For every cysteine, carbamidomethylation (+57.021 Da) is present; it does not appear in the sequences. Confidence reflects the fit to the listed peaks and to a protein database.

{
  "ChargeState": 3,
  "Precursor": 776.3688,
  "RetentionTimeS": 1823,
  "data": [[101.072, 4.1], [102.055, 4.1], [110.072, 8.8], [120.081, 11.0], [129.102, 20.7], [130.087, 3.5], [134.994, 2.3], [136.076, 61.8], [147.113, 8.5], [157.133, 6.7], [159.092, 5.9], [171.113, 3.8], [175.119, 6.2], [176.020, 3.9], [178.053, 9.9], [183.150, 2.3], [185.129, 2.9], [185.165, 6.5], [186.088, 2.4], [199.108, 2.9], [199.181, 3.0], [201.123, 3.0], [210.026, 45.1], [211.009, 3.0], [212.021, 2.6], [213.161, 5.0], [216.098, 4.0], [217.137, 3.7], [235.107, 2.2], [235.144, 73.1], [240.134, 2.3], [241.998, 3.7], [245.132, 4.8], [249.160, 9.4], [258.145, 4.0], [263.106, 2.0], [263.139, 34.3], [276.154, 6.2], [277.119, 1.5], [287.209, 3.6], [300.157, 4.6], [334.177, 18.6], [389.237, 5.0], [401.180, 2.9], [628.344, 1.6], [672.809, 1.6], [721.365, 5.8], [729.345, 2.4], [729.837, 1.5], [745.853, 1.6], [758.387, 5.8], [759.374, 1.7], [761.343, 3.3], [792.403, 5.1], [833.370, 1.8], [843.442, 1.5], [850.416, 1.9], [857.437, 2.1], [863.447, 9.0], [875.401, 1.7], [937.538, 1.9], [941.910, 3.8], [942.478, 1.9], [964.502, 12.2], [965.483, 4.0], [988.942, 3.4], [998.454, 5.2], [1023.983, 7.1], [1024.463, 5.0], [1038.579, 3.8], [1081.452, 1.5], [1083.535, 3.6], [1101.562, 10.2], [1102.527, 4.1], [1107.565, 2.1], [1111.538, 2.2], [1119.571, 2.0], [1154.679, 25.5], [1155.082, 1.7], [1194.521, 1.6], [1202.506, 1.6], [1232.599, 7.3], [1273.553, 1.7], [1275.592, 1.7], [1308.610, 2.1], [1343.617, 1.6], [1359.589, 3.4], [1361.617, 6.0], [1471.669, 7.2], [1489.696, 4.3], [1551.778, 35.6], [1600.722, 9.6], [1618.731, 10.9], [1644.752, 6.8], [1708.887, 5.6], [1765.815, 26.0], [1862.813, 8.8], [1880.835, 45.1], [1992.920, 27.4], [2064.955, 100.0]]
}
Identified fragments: 147.113 y1 +K, 276.154 y2 +E, 389.237 y3 +L, 721.365 y7, 792.403 y8 +A, 863.447 y9 +A, 964.502 y10 +T, 1101.562 y11 +H, 1232.599 y12 +M, 1361.617 y13 +E, 1489.696 y14 +Q, 1618.731 y15 +E, 1765.815 y16 +F, 1880.835 y17 +D, 2064.955 y19 +AL, 263.139 b2 +YV, 334.177 b3 +A, 129.102 y1-H2O, 130.087 y1-NH3, 258.145 y2-H2O, 1083.535 y11-H2O, 1343.617 y13-H2O, 672.809 y13-NH3++, 1471.669 y14-H2O, 1600.722 y15-H2O, 1862.813 y17-H2O, 988.942 y18-NH3++, 1023.983 y19-H2O++, 1024.463 y19-NH3++, 245.132 b2-H2O, 235.144 a2, 157.133 int AL-CO, 171.113 int VA, 185.129 int AL, 277.119 int FE, 300.157 int ALD, 101.072 immonium Q, 102.055 immonium E, 110.072 immonium H, 120.081 immonium F, 136.076 immonium Y
Peptide call: YVALDFEQEMHTAASSSALEK (99%)
Molecular formula: C101H155N25O36S
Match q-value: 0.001
Observed mass: 2326.085 Da
Residues the ladder does not order: Y1-V2, S15-A18

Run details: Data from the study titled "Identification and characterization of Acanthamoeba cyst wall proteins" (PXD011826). This one is from Acanthamoeba castellanii str. Neff. Cysts bead-beaten, cyst walls purified on Percoll gradient and membrane filtration, reduced, alkylated, trypsin or chymotrypsin digestion; C18 nanoUPLC, 2-40% ACN gradient 40 or 90 min, Q Exactive or Q Exactive HF, data-dependent. Sample details: strain: Neff; material: purified mature cyst walls. Proteins were digested with trypsin.